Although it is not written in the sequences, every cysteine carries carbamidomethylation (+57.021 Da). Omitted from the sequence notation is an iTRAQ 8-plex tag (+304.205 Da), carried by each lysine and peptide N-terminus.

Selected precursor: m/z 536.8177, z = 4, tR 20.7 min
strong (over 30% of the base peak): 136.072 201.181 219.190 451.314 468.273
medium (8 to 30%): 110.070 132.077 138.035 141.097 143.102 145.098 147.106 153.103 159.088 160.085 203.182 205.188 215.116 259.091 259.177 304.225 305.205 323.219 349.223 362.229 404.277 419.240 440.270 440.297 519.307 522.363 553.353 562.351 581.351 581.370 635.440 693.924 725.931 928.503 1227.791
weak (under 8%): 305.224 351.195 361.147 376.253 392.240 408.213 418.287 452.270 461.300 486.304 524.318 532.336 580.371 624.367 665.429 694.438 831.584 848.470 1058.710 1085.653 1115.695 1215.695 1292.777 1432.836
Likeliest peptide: YLLGTSM(ox)ARPVIAK [0.99]
Modified residues: oxidation on M7; Theoretical neutral mass: 2143.2649 Da; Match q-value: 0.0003; Neutral mass: 2143.242 Da; Residues the ladder does not order: G4-T5, S6-M7, A8-V11
Peak annotations: 451.314 y1, 468.273 b1, 522.363 y2, 581.351 b2, 635.440 y3, 693.924 y11-CH4SO(2+), 694.438 b3, 725.931 y11(2+), 1058.710 y7, 1292.777 y9, 1432.836 y11-H2O

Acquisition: Source organism: Arachis hypogaea. The sample: run type: fraction series; material: shell; extract: high-pH reversed-phase peptide fraction; itraq channels: mixed treatment conditions. Proteolysis: trypsin. Measured on TripleTOF 5600.